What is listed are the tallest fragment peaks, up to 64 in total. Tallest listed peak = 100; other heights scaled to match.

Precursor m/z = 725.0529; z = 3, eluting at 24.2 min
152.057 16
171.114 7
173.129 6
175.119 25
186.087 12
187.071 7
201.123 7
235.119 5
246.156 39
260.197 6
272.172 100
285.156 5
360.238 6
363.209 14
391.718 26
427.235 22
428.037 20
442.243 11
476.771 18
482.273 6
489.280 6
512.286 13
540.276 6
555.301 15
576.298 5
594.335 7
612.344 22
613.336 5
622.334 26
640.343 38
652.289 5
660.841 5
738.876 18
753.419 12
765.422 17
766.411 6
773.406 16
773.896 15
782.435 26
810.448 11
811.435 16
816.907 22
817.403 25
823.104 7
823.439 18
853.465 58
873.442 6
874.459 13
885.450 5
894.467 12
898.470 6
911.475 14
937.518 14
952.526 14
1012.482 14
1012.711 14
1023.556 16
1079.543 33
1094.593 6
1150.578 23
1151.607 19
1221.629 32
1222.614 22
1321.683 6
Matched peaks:
  853.465 b11
  640.343 b16^2+
  1079.543 y9
  1221.629 y11
  391.718 b10^2+
  782.435 b10
  1150.578 y10
  427.235 b5
  1151.607 b15
  476.771 b12^2+
  765.422 y6
  1023.556 b13
  555.301 b7
  952.526 b12
  363.209 b9^2+
  512.286 b13^2+
  894.467 y7
  186.087 int. GQ
  187.071 int. EG
  171.114 int. LG
  360.238 y3
  540.276 y9^2+
  1094.593 b14
  489.280 y4
  898.470 b20-H2O^2+
  285.156 int. GGAV
  660.841 y12^2+
ID: RAGAAGALGGAVAAGQEYIEGRK [99%]
Modified residues: none
Chemical formula: C92H153N31O30
Theoretical neutral mass: 2172.1400 Da
Cleavages seen: 13 of 22
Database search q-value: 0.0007
Protein match: OAR protein (CCNA_00974, A0A0H3C6X0)
Precursor neutral mass: 2172.137 Da
Stretches of unproven order: R1-A5, G6-A7, L8-G9, Y18-I19, G21-K23

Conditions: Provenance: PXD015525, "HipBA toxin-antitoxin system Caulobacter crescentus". Sample from Caulobacter vibrioides NA1000. Proteolytic enzyme: trypsin. MS/MS on Q Exactive, fragmentation by HCD.